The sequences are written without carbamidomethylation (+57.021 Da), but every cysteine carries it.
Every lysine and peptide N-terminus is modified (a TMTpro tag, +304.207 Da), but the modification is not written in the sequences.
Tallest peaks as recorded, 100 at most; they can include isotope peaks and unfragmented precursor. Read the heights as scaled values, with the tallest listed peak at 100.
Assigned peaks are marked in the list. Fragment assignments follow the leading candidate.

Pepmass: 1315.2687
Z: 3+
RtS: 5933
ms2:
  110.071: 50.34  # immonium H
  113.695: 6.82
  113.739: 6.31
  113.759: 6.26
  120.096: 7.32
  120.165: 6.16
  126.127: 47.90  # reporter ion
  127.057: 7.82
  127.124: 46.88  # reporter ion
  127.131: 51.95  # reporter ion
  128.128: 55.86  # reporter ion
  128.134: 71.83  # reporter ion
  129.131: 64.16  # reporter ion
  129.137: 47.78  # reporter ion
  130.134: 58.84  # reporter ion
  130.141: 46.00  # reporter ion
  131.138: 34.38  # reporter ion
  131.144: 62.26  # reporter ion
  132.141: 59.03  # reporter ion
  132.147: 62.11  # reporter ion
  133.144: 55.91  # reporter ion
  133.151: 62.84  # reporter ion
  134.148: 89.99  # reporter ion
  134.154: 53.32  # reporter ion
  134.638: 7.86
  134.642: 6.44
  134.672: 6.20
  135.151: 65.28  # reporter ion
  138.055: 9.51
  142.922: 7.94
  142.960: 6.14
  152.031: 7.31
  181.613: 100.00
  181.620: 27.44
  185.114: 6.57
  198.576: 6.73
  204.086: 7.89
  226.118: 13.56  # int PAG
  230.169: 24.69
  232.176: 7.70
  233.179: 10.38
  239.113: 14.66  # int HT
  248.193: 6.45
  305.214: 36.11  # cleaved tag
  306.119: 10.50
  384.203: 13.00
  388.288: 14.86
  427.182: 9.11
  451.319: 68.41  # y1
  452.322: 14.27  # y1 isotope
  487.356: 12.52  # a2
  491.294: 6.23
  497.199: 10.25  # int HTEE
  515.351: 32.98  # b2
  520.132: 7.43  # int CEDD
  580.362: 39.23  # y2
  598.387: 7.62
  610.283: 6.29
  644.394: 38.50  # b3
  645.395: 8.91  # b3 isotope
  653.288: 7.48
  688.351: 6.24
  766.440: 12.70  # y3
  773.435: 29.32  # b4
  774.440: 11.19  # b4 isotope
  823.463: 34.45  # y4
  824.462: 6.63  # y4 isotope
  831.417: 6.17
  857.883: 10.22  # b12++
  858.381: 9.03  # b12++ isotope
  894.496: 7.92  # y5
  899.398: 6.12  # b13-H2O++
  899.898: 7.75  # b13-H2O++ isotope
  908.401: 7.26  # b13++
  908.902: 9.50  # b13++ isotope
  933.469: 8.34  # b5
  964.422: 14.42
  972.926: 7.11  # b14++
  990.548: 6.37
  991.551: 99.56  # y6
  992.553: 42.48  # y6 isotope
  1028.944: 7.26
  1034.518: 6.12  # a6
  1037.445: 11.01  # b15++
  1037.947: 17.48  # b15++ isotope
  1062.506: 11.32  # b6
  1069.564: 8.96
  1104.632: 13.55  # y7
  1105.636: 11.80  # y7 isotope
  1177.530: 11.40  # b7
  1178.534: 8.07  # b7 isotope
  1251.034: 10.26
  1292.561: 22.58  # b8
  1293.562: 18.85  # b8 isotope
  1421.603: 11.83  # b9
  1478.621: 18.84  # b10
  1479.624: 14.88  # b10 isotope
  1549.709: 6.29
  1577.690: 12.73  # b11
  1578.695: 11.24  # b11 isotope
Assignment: PLEECEDDEGVHTEELDS(ph)ELELPAGWEK (95%)
Monoisotopic mass: 3942.7891 Da
Matched intensity: 81%
Bonds covered: 21 of 27
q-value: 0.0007
Measured neutral mass: 3942.784 Da

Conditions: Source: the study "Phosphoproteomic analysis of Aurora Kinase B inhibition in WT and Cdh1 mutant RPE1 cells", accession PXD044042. The sample originates from Homo sapiens. Sample conditions: strain: RPE1; material: cells; tmt mix: wild type and Cdh1 mutant, barasertib and untreated. Digestion protease: trypsin. Run on Orbitrap Eclipse, fragmented with HCD.